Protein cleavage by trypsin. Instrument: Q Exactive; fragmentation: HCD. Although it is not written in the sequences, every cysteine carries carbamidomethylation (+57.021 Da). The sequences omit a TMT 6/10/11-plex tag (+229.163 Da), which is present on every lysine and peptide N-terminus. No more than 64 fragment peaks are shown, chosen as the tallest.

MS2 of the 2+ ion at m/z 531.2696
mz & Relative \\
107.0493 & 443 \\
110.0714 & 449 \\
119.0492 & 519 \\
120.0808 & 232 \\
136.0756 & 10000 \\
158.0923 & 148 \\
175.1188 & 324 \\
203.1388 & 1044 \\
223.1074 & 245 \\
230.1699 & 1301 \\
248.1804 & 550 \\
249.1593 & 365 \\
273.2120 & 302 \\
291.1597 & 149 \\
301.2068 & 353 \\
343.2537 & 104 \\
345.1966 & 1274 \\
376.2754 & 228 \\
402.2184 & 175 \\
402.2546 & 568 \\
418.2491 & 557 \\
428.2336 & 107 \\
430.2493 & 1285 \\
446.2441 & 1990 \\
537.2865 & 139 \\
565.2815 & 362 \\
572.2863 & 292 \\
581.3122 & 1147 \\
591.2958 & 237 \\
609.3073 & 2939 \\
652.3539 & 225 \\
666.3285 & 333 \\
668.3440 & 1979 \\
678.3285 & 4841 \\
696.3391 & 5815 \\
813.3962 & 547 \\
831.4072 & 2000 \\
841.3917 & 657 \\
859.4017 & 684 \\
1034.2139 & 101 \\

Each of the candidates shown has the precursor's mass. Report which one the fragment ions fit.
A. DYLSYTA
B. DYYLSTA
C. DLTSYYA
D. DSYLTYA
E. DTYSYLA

E
In terms of matched b and y ions, the counts are 1 for A, 1 for B, 1 for C, 1 for D and 6 for E.

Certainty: 95%
Annotated peaks:
136.0756: imm Y
203.1388: y2
230.1699: whole tag
345.1966: b1
418.2491: a2
428.2336: b2-18
446.2441: b2
581.3122: a3
591.2958: b3-18
609.3073: b3
668.3440: a4
678.3285: b4-18
696.3391: b4
831.4072: a5
841.3917: b5-18
859.4017: b5